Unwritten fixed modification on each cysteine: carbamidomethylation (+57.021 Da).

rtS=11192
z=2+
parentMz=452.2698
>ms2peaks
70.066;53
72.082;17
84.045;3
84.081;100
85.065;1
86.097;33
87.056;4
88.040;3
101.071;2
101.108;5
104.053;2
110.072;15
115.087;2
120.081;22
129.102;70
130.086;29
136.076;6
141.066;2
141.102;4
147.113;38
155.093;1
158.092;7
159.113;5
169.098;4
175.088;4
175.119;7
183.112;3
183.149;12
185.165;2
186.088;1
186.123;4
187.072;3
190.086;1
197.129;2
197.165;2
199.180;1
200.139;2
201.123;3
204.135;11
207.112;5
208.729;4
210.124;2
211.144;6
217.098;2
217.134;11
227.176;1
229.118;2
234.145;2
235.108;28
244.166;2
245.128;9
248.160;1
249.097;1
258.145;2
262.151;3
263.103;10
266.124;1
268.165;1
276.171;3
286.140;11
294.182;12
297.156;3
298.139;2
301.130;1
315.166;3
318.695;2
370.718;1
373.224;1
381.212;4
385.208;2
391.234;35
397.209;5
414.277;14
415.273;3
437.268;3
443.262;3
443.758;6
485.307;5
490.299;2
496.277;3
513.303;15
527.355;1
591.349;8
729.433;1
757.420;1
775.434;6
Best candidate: KGEVVPFK
Assignment confidence: 0.99
Alternative assignments: none close
Elemental formula: C43H70N10O11; Calculated mass: 902.5226 Da; Organism: Felis catus; Measured neutral mass: 902.525 Da
Explained peaks: 70.066: P immonium; 72.082: V immonium; 84.045: E-H2O immonium; 84.081: K-NH3 immonium; 101.108: a1; 120.081: F immonium; 129.102: y1-H2O; 130.086: y1-NH3; 147.113: y1; 169.098: b2-NH3; 186.123: b2; 276.171: y2-H2O; 286.140: int(GEV); 294.182: y2; 297.156: b3-H2O; 298.139: b3-NH3; 315.166: b3; 373.224: y3-H2O; 385.208: int(GEVV); 391.234: y3; 397.209: b4-NH3; 443.262: precursor-H2O^2+; 443.758: precursor-NH3^2+; 485.307: a5; 490.299: y4; 496.277: b5-NH3; 513.303: b5; 729.433: a7; 757.420: b7; 775.434: y7

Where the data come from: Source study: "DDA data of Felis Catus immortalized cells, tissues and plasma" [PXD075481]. The sample comes from Felis catus. Resource study building a PeptideAtlas of the domestic cat proteome from immortalized feline cell lines, several tissues and serum using DDA proteomics. Tissues come from a single healthy cat, acquired as technical replicate runs; the aim is identification coverage, not comparison between groups. Recorded for this sample: material: brain tissue; health: healthy. The protease here was trypsin. The instrument was Q Exactive HF, and the fragmentation method was HCD.